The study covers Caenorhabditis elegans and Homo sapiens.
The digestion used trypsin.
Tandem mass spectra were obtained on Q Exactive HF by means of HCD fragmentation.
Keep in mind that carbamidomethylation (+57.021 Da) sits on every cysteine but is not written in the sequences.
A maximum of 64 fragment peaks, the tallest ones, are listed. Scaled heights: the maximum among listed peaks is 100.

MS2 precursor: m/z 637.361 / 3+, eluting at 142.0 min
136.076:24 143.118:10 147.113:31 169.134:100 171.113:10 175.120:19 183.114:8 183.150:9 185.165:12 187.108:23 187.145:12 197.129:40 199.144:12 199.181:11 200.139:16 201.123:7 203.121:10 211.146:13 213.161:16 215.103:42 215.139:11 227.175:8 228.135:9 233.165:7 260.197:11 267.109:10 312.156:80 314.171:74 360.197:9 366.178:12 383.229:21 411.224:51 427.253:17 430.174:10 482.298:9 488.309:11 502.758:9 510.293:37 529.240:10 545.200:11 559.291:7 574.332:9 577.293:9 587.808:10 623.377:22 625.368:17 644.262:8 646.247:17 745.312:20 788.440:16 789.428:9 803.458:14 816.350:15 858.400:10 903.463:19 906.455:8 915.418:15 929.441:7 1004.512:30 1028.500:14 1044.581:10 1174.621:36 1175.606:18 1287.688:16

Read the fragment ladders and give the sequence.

Neutral mass 1909.061 Da (precursor m/z 637.361, 3+).

Reading the y ions from the C-terminus, with water plus a proton (19.018) as the start:
y1 147.113: +128.095 = K
y2 260.197: +113.084 = L/I
y4 488.309: +228.112 = a mass that would fit D + L/I, or E + V, or M + P
y5 625.368: +137.059 = H
y6 788.440: +163.072 = Y
y7 903.463: +115.023 = D
y8 1004.512: +101.049 = T
y10 1174.621: +170.109 = a mass that would fit A + V, or G + L/I
y11 1287.688: +113.067 = L/I
Remainder from the last y ion to MH+: 622.38 = residues left unassigned

b ladder (N-terminus first), start = proton (1.007):
b2 197.129: +196.122 = a mass that would fit P + V
b3 312.156: +115.027 = D
b4 411.224: +99.068 = V
b5 510.293: +99.069 = V
b6 623.377: +113.084 = L/I

From these steps alone: [196.122]DVVLL[170.109]TDYH[228.112]LK. L is written for L/I.

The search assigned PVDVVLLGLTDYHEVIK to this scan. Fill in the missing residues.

PV weighs 196.121, for the gap of 196.122.
GL weighs 170.106, for the gap of 170.109.
EV weighs 228.111, for the gap of 228.112.
The whole peptide comes to 1909.056 Da, against 1909.061 measured.

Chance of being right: 99%
Annotated peaks: [(147.113, "y1"), (260.197, "y2"), (488.309, "y4"), (625.368, "y5"), (788.440, "y6"), (903.463, "y7"), (1004.512, "y8"), (502.758, "y8^2+"), (559.291, "y9^2+"), (1174.621, "y10"), (587.808, "y10^2+"), (1287.688, "y11"), (197.129, "b2"), (312.156, "b3"), (411.224, "b4"), (510.293, "b5"), (623.377, "b6"), (169.134, "a2"), (383.229, "a4"), (482.298, "a5"), (143.118, "int(LG-CO)"), (171.113, "int(LG)"), (185.165, "int(VL-CO)"), (187.108, "int(VD-CO)"), (187.145, "int(LT-CO)"), (199.144, "int(VV)"), (199.181, "int(LL-CO)"), (213.161, "int(VL)"), (215.103, "int(VD)"), (215.139, "int(LT)"), (227.175, "int(LL)"), (267.109, "int(HE)"), (314.171, "int(VDV)"), (366.178, "int(HEV)"), (427.253, "int(DVVL)"), (430.174, "int(YHE)"), (529.240, "int(YHEV)"), (545.200, "int(DYHE)"), (136.076, "imm. Y")]